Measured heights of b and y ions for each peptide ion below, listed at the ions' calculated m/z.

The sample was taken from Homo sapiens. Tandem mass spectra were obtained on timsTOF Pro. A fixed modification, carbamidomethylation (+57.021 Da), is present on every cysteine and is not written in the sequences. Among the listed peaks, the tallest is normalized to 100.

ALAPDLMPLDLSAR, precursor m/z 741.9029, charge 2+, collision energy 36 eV
256.1656; 46 b3
446.2722; 46 y4
561.2991; 53 y5
581.3293; 12 b6
674.3832; 31 y6
712.3698; 42 b7
771.4359; 100 y7
902.4764; 42 y8
1130.5874; 26 y10
1227.6401; 13 y11

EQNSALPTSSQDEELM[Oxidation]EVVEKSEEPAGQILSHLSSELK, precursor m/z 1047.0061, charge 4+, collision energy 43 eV
258.1085; 59 b2
459.1834; 27 b4
476.2715; 45 y4
530.2205; 51 b5
563.3035; 26 y5
643.3046; 100 b6
740.4119; 66 y14^2
813.4465; 47 y7
900.4785; 53 y8
912.9705; 44 y17^2
928.4371; 26 b9
1013.5626; 49 y9
1091.0735; 52 y20^2
1181.0417; 6 b21^2
1311.7267; 45 y12

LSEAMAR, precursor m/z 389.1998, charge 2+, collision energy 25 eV
201.1234; 63 b2
377.1966; 34 y3
448.2337; 57 y4
532.2435; 34 b5
577.2762; 75 y5
664.3083; 100 y6

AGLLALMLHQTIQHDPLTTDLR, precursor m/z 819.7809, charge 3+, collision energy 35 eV
242.1499; 61 b3
288.2030; 100 y2
355.2340; 93 b4
403.2299; 52 y3
426.2711; 63 b5
504.2776; 56 y4
539.3552; 69 b6
670.3956; 65 b7
718.4094; 30 y6
783.4797; 56 b8
815.4622; 63 y7
821.9403; 54 b15^2
837.9315; 48 y14^2
894.4736; 89 y15^2
930.4891; 48 y8
959.9938; 90 y16^2
1016.5358; 69 y17^2
1052.0544; 70 y18^2
1067.5480; 66 y9
1085.5699; 75 b20^2
1108.5964; 84 y19^2
1142.1119; 52 b21^2
1262.7289; 54 b12
1308.6907; 22 y11
1409.7383; 44 y12